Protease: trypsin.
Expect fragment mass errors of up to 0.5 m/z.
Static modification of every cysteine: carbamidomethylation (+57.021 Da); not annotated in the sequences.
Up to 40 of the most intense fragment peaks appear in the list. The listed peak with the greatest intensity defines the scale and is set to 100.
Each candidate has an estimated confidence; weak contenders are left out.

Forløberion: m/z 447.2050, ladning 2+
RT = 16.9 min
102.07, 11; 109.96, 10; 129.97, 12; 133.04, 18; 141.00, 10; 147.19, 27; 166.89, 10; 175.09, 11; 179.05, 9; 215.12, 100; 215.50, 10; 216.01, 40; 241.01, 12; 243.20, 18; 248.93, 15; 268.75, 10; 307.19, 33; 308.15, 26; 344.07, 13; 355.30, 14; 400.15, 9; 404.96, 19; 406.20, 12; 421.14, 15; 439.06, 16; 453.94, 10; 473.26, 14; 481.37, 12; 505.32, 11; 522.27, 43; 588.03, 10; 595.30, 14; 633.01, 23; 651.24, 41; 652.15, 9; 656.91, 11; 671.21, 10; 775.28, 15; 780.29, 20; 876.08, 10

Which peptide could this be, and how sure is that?
1) IEETNCK - 99%

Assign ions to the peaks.
* 147.19 = y1
* 215.12 = a2
* 243.20 = b2
* 307.19 = y2
* 421.14 = y3
* 473.26 = b4
* 522.27 = y4
* 651.24 = y5
* 652.15 = y5+i
* 780.29 = y6

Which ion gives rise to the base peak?
The peak at m/z 215.12 is a2: the first 2 residues (IE), charge 1+, minus CO.

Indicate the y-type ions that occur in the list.
y1, y2, y3, y4, y5 and y6.

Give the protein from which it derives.
Complement component C6 (C6, E9Q6D8), residues 135 to 141.